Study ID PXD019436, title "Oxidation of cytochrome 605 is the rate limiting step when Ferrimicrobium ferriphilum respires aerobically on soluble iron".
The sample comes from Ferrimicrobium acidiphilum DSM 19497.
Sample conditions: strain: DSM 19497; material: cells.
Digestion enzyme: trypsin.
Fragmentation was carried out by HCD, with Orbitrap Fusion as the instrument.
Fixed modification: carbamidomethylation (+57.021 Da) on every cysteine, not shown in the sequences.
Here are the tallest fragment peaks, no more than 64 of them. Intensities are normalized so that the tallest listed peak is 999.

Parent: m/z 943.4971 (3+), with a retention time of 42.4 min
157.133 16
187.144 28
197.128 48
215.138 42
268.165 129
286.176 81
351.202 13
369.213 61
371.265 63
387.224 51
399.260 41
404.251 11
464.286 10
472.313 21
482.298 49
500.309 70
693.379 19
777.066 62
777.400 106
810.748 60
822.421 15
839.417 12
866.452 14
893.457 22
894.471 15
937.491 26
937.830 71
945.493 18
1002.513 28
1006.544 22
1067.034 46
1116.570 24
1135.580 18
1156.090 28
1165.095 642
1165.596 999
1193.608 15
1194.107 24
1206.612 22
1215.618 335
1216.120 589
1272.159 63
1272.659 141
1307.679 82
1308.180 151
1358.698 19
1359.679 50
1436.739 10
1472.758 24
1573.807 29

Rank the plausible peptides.
LTAITPVEDTTLTLSHELAESTTSLGK
How sure: confident, 99%
Lower-ranked matches: n/a

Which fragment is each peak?
404.251,y4
693.379,y7
822.421,y8
893.457,y9
1006.544,y10
1135.580,y11
1359.679,y13
1472.758,y14
1573.807,y15
894.471,y17²⁺
1002.513,y19²⁺
1067.034,y20²⁺
1116.570,y21²⁺
1165.095,y22²⁺
1215.618,y23²⁺
1272.159,y24²⁺
1307.679,y25²⁺
215.138,b2
286.176,b3
399.260,b4
500.309,b5
387.224,y4-NH3
1156.090,y22-H2O²⁺
1206.612,y23-H2O²⁺
197.128,b2-H2O
268.165,b3-H2O
482.298,b5-H2O
187.144,a2
371.265,a4
472.313,a5
937.491,prec-H2O³⁺
937.830,prec-NH3³⁺
1165.596,y22²⁺ M+1
1216.120,y23²⁺ M+1
1272.659,y24²⁺ M+1
1308.180,y25²⁺ M+1

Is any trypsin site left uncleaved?
The peptide contains none.

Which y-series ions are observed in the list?
y4, y7, y8, y9, y10, y11, y13, y14, y15, y17, y19, y20, y21, y22, y23, y24 and y25.

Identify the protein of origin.
Uncharacterized protein (FEAC_25880, A0A0D8FQY1), residues 273 to 299.

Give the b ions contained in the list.
b2, b3, b4 and b5.